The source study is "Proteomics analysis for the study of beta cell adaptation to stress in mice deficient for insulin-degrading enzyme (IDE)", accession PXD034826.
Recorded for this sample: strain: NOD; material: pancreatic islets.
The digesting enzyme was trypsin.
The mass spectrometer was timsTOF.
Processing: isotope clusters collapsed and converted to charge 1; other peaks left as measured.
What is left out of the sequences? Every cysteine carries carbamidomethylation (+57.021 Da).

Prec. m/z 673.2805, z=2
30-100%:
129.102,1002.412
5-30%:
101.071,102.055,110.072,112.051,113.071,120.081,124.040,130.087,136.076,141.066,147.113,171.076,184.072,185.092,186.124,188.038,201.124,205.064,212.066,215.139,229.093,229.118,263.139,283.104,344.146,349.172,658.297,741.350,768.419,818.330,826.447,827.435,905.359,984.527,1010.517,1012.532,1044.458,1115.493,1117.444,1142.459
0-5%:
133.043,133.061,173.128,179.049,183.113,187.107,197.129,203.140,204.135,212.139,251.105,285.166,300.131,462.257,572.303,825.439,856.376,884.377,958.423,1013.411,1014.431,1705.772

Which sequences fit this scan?
LDDPSCPRPEC - 0.99

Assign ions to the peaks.
y1 +C (179.049) | y5 (658.297) | y6 +C (818.330) | y7 +S (905.359) | y8 +P (1002.412) | y9 +D (1117.444) | b2 +LD (229.118) | b3 +D (344.146) | a2 (201.124) | immonium E (102.055) | immonium C(cam) (133.043)

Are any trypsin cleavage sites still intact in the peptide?
No missed sites.